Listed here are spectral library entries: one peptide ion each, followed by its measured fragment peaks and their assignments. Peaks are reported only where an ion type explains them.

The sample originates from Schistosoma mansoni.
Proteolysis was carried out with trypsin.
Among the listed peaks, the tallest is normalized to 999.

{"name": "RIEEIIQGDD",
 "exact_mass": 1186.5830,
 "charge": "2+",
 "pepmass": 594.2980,
 "mass_to_charge": [84.045,86.097,88.040,101.071,102.056,134.045,231.062,249.072,399.235,416.140,434.153,528.278,613.367,641.361,726.452,754.446,854.509,882.504,939.521],
 "RelativeIntensity": [180,829,108,188,56,234,55,136,54,140,56,530,199,999,564,745,247,405,75],
 "assignment": ["imm. E-H2O","imm. L/I","imm. D","imm. Q","imm. E","y1","y2-H2O","y2","b3","y4-H2O","y4","b4","a5","b5","a6","b6","a7","b7","b8"]}
Reliability: 99%